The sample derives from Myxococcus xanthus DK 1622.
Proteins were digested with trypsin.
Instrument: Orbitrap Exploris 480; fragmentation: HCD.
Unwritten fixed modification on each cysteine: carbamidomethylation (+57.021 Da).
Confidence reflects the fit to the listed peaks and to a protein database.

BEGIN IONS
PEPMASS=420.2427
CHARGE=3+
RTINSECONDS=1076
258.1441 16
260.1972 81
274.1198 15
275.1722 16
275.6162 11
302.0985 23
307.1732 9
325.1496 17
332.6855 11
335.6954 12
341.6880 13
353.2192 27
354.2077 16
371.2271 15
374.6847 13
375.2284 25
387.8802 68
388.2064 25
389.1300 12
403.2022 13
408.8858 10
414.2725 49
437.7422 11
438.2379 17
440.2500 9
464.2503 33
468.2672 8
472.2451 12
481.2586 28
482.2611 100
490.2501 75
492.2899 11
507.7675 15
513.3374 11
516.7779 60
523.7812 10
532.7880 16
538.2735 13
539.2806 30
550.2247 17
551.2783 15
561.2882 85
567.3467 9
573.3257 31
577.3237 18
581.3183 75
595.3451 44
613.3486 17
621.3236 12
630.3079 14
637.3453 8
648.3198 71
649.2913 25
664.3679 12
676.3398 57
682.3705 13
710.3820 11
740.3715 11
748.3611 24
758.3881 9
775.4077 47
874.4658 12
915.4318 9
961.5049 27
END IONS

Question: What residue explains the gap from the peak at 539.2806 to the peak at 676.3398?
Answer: Between the peaks lies a gap of 137.0592, matching histidine (H), for which the residue mass is 137.0589.

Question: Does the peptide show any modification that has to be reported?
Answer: No, none.

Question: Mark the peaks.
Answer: 275.1722 (y2) | 438.2379 (y3) | 539.2806 (y4) | 676.3398 (y5) | 775.4077 (y6) | 388.2064 (y6²⁺) | 874.4658 (y7) | 437.7422 (y7²⁺) | 961.5049 (y8) | 481.2586 (y8²⁺) | 516.7779 (y9²⁺) | 573.3257 (y10²⁺) | 258.1441 (y2-NH3) | 758.3881 (y6-NH3) | 472.2451 (y8-H2O²⁺) | 507.7675 (y9-H2O²⁺) | 371.2271 (LASV internal)

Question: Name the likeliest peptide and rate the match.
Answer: LLASVVHTYQK (confident)

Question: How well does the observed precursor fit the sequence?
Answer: The computed m/z is 420.2433; the error is therefore -1.5 ppm.

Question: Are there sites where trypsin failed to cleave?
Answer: None were missed.

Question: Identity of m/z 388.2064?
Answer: The ion observed at m/z 388.2064 is y6²⁺. It represents the last 6 residues (VHTYQK), charge 2+.

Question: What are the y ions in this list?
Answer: y2, y3, y4, y5, y6, y7, y8, y9 and y10.